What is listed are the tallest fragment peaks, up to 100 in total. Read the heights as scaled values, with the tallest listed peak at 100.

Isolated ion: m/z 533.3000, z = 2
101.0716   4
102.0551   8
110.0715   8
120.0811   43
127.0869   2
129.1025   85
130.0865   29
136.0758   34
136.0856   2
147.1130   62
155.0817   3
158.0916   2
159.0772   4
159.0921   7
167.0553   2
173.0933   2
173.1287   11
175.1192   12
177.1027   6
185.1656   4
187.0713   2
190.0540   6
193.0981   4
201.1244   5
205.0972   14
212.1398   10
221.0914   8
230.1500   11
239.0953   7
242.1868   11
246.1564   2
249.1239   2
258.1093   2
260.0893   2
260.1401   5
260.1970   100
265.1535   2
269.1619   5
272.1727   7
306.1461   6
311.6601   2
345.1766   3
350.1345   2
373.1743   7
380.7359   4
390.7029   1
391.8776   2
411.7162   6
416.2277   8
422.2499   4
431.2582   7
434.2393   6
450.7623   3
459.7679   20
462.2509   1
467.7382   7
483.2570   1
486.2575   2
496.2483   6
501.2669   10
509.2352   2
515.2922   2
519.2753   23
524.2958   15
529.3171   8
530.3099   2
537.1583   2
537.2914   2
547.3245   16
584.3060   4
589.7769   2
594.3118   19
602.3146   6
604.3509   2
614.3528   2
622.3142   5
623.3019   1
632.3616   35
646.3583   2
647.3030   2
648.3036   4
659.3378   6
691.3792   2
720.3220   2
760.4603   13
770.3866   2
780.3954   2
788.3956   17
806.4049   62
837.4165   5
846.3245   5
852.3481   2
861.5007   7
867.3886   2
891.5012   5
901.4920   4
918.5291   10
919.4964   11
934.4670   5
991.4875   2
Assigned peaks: 147.1130 y1 | 260.1970 y2 | 462.2509 y4 | 519.2753 y5 | 260.1401 y5++ | 632.3616 y6 | 760.4603 y7 | 380.7359 y7++ | 861.5007 y8 | 431.2582 y8++ | 918.5291 y9 | 459.7679 y9++ | 205.0972 b2 | 306.1461 b3 | 434.2393 b4 | 547.3245 b5 | 604.3509 b6 | 691.3792 b7 | 806.4049 b8 | 919.4964 b9 | 129.1025 y1-H2O | 130.0865 y1-NH3 | 242.1868 y2-H2O | 501.2669 y5-H2O | 614.3528 y6-H2O | 422.2499 y8-H2O++ | 450.7623 y9-H2O++ | 416.2277 b4-H2O | 529.3171 b5-H2O | 788.3956 b8-H2O | 901.4920 b9-H2O | 177.1027 a2 | 524.2958 precursor-H2O++ | 159.0772 int. GT | 212.1398 int. TK-H2O | 230.1500 int. TK | 260.0893 int. GSD | 373.1743 int. LGSD | 120.0811 F immonium
Best hit: FGTKLGSDIK
Confidence: 99%
Alternatives: none in contention
PTMs: none | Precursor mass error: -1.1 ppm | Backbone bonds with an ion: 9 of 9 | Protein: 3-ketoacyl-CoA thiolase, mitochondrial (ACAA2, P42765) | Residues: 134-143 | Observed mass: 1064.585 Da | Stretches of unproven order: none

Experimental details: Sampled organism(s): Homo sapiens. Digest: trypsin. Ion dissociation was performed by HCD.